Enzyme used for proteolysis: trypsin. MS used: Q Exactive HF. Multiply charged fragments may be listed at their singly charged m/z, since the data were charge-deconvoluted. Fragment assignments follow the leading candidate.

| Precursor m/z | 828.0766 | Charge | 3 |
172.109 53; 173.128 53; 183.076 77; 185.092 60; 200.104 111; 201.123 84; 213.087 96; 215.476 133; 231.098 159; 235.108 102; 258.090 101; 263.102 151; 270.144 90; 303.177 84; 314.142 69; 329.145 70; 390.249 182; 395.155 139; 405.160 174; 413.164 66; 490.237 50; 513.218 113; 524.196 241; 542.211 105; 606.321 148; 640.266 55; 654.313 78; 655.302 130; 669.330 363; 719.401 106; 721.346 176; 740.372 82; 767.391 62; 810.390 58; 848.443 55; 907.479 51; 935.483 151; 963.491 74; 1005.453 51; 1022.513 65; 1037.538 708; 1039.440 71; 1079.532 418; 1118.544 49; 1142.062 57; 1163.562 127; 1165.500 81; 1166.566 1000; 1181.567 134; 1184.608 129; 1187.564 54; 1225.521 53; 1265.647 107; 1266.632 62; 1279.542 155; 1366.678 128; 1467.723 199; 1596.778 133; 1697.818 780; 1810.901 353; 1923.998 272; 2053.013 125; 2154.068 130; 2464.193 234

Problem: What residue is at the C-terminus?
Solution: K (lysine).

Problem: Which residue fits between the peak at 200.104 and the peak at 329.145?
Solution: Subtraction gives 129.041, which matches the residue mass of glutamate (E) (129.043).

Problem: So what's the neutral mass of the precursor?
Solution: The expression (m/z − 1.00728) × 3 evaluates to 2481.208 Da.

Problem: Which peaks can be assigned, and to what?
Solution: 1166.57 [y11], 1697.82 [y16], 1079.53 [y10], 1810.90 [y17], 1924.00 [y18], 1467.72 [y14], 390.25 [y3], 231.10 [int. ET], 935.48 [y8], 606.32 [y5], 1596.78 [y15], 655.30 [b6-NH3], 2154.07 [y20], 1366.68 [y13], 2053.01 [y19], 200.10 [b2], 1265.65 [y12], 719.40 [y6], 542.21 [b5-NH3], 213.09 [int. ET-H2O], 201.12 [int. TV], 654.31 [b6-H2O], 183.08 [b2-NH3], 329.15 [b3], 413.16 [b4-NH3], 1022.51 [y9], 767.39 [b7-H2O], 1142.06 [y21(2+)], 848.44 [y7], 173.13 [int. TV-CO], 172.11 [a2]

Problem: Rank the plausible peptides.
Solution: QAETELITETTVSGSSEITDSRK [0.99]

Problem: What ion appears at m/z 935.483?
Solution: The peak at m/z 935.483 comes from y8, that is, the last 8 residues (SEITDSRK), charge 1+.

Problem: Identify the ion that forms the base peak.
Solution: That's y11 at m/z 1166.566, in other words the last 11 residues (SGSSEITDSRK), charge 1+.

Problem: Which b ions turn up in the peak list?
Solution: b2 and b3.

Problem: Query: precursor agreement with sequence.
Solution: Taking 828.0767 as the calculated m/z, the error equals -0.1 ppm.